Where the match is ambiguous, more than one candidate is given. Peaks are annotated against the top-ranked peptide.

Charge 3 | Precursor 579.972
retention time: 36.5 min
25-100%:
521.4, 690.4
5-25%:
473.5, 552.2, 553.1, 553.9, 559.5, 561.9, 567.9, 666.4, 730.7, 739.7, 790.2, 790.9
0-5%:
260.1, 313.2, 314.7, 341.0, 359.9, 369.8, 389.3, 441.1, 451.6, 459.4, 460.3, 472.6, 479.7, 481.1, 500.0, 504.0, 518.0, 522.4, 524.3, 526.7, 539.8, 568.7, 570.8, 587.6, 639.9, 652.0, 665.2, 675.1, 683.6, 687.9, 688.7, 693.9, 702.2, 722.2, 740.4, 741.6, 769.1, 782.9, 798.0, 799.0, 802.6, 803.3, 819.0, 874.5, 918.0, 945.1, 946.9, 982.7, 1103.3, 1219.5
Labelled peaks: y14-H2O^3+ = 521.4 | y12^2+ = 690.4 | y13^2+ or b14^2+ = 739.7 | b14-H2O^2+ or y13-H2O^2+ = 730.7 | b13-H2O^2+ = 666.4 | b11-H2O^2+ = 552.2 | y8^2+ = 459.4 | y11^2+ = 639.9 | y3 = 389.3 | y15^2+ = 819.0 | b7 = 722.2 | b4-H2O = 341.0
Sequence: TGTVTM(+15.99)DVTKAIDEIK
Est. probability: 0.99
Mods: oxidation on M6 | Elemental formula: C73H128N18O28S | Theoretical neutral mass: 1736.8866 Da | Explained intensity: 53% | Bond coverage: 6 of 15 | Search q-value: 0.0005 | Protein's organism: Trichococcus patagoniensis | Order not shown by the fragments: G2-V4, M6-D7, T9-D13, E14-K16

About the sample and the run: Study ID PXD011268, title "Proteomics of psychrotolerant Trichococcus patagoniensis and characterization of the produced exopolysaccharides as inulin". This sample is of Trichococcus patagoniensis origin. Conditions of this sample: strain: DSM 18806T; material: cells; treatment: growth at 30 °C; extract: French press lysate, in-gel tryptic digest; fraction: gel slice c. Proteolysis was carried out with trypsin. Spectra were recorded on LTQ Orbitrap using CID fragmentation. Expect fragment mass errors of up to 0.5 m/z.